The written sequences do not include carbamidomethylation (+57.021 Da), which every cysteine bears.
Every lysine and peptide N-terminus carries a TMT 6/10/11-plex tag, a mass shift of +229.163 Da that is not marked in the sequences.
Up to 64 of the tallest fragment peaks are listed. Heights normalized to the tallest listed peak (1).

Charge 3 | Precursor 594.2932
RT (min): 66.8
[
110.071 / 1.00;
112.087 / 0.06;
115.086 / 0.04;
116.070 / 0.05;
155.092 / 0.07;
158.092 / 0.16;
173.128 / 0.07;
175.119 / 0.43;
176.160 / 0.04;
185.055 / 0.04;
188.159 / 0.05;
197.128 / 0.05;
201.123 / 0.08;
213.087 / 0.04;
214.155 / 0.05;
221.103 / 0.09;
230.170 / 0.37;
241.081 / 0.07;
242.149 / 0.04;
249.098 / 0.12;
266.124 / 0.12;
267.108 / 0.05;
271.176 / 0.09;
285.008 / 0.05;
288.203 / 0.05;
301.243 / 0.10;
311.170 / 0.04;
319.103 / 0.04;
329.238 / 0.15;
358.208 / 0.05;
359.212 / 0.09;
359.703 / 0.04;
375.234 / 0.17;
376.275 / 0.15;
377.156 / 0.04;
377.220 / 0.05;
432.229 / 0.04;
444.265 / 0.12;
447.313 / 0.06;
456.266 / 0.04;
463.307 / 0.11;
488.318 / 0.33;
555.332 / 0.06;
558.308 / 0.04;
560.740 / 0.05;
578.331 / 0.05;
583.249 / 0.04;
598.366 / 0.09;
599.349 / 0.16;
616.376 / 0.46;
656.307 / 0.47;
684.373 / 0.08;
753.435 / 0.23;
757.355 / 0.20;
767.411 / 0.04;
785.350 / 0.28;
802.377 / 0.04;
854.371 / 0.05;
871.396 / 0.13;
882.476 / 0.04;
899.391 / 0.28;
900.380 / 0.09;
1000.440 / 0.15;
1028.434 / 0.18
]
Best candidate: no reliable match

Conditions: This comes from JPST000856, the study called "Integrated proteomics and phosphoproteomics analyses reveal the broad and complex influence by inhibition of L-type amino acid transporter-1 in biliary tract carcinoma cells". The biological source of the sample is Homo sapiens. Recorded for this sample: strain: KKU-213; material: biliary tract cancer cells; extract: whole proteome. Digestion: trypsin. Mass spectrometer used: Q Exactive.